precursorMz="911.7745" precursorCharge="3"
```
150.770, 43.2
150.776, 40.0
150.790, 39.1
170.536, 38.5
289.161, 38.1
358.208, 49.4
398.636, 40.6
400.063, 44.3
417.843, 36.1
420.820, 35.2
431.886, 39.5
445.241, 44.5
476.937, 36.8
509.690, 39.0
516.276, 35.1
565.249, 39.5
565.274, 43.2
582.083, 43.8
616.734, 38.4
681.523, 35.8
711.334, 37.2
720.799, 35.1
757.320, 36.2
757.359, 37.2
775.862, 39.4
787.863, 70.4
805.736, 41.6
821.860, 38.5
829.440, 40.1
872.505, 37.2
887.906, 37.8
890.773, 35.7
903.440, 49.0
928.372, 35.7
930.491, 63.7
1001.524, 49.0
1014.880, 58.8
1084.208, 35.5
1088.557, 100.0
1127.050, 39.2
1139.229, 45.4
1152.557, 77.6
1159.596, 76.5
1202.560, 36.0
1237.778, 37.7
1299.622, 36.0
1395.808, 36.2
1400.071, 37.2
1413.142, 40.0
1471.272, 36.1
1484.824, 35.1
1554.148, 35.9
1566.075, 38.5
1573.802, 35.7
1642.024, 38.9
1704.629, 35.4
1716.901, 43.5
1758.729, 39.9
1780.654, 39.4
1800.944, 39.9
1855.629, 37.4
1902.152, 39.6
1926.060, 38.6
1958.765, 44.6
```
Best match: KYPDVSYADLFQM(ox)ASATAIEASGGPK
Probability: 90%
Alternatives: none in contention
Mods: oxidation on M13 | Precursor error: +0.5 ppm | Intensity explained: 24% | Backbone bonds with an ion: 10 of 25 | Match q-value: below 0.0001 | Source protein: L-ascorbate peroxidase (apx1, O49822) | Position in protein: 111-136 | Protein's organism: Chlamydomonas reinhardtii
Ions assigned:
y4 358.208
y5 445.241
y6 516.276
b13(2+) 787.863
y9 829.440
y10 930.491
y11 1001.524
y12 1088.557
b10 1152.557
y13 1159.596
b11 1299.622

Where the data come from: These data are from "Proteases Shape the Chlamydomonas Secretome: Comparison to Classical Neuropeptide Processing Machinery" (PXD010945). The sample analysed here came from Chlamydomonas reinhardtii. Protease used: trypsin. Instrument used: Orbitrap Fusion.